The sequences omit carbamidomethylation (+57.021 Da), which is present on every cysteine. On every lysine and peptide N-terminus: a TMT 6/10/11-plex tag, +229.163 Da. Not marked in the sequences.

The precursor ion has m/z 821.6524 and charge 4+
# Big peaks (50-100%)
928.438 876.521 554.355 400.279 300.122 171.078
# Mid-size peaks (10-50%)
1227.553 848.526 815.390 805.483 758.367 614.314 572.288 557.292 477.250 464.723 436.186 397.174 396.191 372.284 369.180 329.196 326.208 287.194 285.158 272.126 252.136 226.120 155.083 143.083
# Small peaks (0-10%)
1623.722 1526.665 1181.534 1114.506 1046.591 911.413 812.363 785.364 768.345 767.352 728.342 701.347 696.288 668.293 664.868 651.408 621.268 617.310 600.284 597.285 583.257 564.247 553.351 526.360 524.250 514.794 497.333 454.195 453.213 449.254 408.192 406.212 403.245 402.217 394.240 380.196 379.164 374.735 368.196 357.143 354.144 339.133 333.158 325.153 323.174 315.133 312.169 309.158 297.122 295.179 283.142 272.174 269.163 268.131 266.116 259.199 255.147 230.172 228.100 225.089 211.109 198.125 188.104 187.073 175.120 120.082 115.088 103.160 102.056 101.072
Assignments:
* 175.120 = y1
* 272.174 = y2
* 329.196 = y3
* 557.292 = y5
* 614.314 = y6
* 701.347 = y7
* 758.367 = y8
* 815.390 = y9
* 928.438 = y10
* 464.723 = y10++
* 1114.506 = y12
* 1227.553 = y13
* 1526.665 = y16
* 1623.722 = y17
* 812.363 = y17++
* 287.194 = b1
* 400.279 = b2
* 497.333 = b3
* 554.355 = b4
* 651.408 = b5
* 805.483 = b7
* 876.521 = b8
* 1046.591 = b10
* 255.147 = y2-NH3
* 312.169 = y3-NH3
* 597.285 = y6-NH3
* 911.413 = y10-NH3
* 259.199 = a1
* 372.284 = a2
* 526.360 = a4
* 848.526 = a8
* 143.083 = int(P[+15.9949]G-CO)
* 155.083 = int(PG)
* 171.078 = int(P[+15.9949]G)
* 187.073 = int(GE)
* 198.125 = int(PQ-CO)
* 211.109 = int(PP[+15.9949])
* 226.120 = int(PQ)
* 228.100 = int(P[+15.9949]GG)
* 252.136 = int(PGP)
* 268.131 = int(P[+15.9949]GP)
* 283.142 = int(GPQ)
* 300.122 = int(P[+15.9949]GE)
* 309.158 = int(GPPG)
* 315.133 = int(P[+15.9949]GGS)
* 323.174 = int(PPGA)
* 325.153 = int(GPP[+15.9949]G)
* 333.158 = int(QGF)
* 357.143 = int(GEP[+15.9949]G)
* 396.191 = int(P[+15.9949]GPQ)
* 397.174 = int(PP[+15.9949]GE)
* 406.212 = int(PGPPG)
* 453.213 = int(P[+15.9949]GPQG)
* 477.250 = int(PGPPGA)
* 600.284 = int(P[+15.9949]GPQGF)
* 101.072 = imm(Q)
* 102.056 = imm(E)
* 120.082 = imm(F)
* 230.172 = whole tag
Peptide matches:
#1 GLPGPPGAP[+15.9949]GPQGFQGPP[+15.9949]GEP[+15.9949]GEP[+15.9949]GGSGPMGPR (leaning, 70%)
Measured neutral mass: 3282.580 Da

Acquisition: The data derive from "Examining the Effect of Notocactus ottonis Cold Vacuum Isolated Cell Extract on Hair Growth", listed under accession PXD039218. Sample conditions: organism: Mus musculus; material: skin; treatment: vehicle (propylene glycol, ethanol, water); time: 1 week; fraction: 4. Digested with trypsin. The fragmentation method was HCD, and the measurements were made on Q Exactive.